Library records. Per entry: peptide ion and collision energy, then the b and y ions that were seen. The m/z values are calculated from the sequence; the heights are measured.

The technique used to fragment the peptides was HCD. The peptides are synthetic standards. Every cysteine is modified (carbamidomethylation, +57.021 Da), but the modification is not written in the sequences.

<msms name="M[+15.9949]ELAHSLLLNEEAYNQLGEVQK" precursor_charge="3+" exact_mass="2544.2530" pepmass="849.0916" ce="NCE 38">
<mz>147.113 275.171 277.085 299.636 337.198 343.152 374.240 390.169 399.694 401.227 456.236 461.206 503.282 512.778 560.304 569.800 598.265 634.321 673.388 685.297 698.842 798.381 801.446 911.466 915.489 1024.550 1078.553 1138.593 1149.590 1267.635 1278.632 1396.678</mz>
<intensity>33 46 27 4 3 14 56 27 15 3 17 16 22 9 100 13 32 16 52 39 4 65 13 96 39 38 24 14 14 8 6 5</intensity>
<assignment>"y1" "y2" "b2" "b5(2+)" "y6(2+)" "b6(2+)" "y3" "b3" "b7(2+)" "y7(2+)" "b8(2+)" "b4" "y4" "b9(2+)" "y5" "b10(2+)" "b5" "b11(2+)" "y6" "b6" "b12(2+)" "b7" "y7" "b8" "y8" "b9" "y9" "b10" "y10" "b11" "y11" "b12"</assignment>
</msms>

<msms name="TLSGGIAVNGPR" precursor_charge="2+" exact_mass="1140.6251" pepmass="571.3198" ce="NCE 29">
<mz>175.119 215.139 272.172 302.171 329.193 359.193 363.716 392.227 416.214 420.738 443.236 464.254 520.796 529.298 542.305 600.335 613.342 699.404 726.426 783.447 840.469 927.501 1040.585</mz>
<intensity>1 31 1 5 4 1 1 1 3 1 9 4 1 2 11 1 38 1 7 10 22 100 1</intensity>
<assignment>"y1" "b2" "y2" "b3" "y3" "b4" "y7(2+)" "y8(2+)" "b5" "y9(2+)" "y4" "y10(2+)" "y11(2+)" "b6" "y5" "b7" "y6" "b8" "y7" "y8" "y9" "y10" "y11"</assignment>
</msms>

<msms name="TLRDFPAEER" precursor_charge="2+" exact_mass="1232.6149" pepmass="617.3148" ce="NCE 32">
<mz>175.119 215.139 304.162 371.240 401.216 465.738 486.267 504.241 510.249 566.791 601.294 633.336 748.362 801.425 863.389 930.468 1059.510</mz>
<intensity>82 16 100 11 4 5 59 4 12 7 50 20 56 22 39 73 36</intensity>
<assignment>"y1" "b2" "y2" "b3" "b7(2+)" "b8(2+)" "b4" "y4" "y8(2+)" "y9(2+)" "y5" "b5" "y6" "b7" "y7" "b8" "b9"</assignment>
</msms>

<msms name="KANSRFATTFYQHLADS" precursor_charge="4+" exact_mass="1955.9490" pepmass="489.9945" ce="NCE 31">
<mz>106.050 200.139 221.077 352.696 388.214 438.738 489.262 518.260 542.257 555.955 557.315 562.796 579.634 617.976 644.328 670.315 708.357 775.421 776.886 833.379 876.469 1287.648</mz>
<intensity>100 5 36 4 10 41 67 48 18 20 4 61 20 67 30 9 68 5 17 9 14 6</intensity>
<assignment>"y1" "b2" "y2" "b6(2+)" "b7(2+)" "b8(2+)" "b9(2+)" "b13(3+)" "y5" "b14(3+)" "b5" "b10(2+)" "b15(3+)" "b16(3+)" "b11(2+)" "y6" "b12(2+)" "b7" "b13(2+)" "y7" "b8" "b11"</assignment>
</msms>

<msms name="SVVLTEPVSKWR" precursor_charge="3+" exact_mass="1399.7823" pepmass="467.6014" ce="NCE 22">
<mz>175.119 187.108 286.176 361.198 386.727 399.260 451.248 489.293 500.308 501.772 558.314 576.325 607.848 657.382 675.394 772.446 901.489 1002.537</mz>
<intensity>1 23 8 1 9 1 2 1 1 29 43 1 100 1 1 9 2 4</intensity>
<assignment>"y1" "b2" "b3" "y2" "y6(2+)" "b4" "y7(2+)" "y3" "b5" "y8(2+)" "y9(2+)" "y4" "y10(2+)" "y11(2+)" "y5" "y6" "y7" "y8"</assignment>
</msms>

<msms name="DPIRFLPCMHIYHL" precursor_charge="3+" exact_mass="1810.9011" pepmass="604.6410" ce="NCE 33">
<mz>132.102 213.087 269.161 315.174 341.687 371.716 407.207 420.242 432.224 482.272 535.749 545.308 629.341 634.307 682.367 690.849 742.425 772.381 800.418 813.408 999.508 1070.491 1130.549</mz>
<intensity>100 38 81 8 29 22 7 11 47 20 30 28 36 73 38 30 69 26 8 15 16 12 24</intensity>
<assignment>"y1" "b2" "y2" "b5(2+)" "y5(2+)" "b6(2+)" "y6(2+)" "b7(2+)" "y3" "b4" "y8(2+)" "y4" "b5" "b10(2+)" "y5" "b11(2+)" "b6" "b12(2+)" "y12(2+)" "y6" "b8" "y8" "b9"</assignment>
</msms>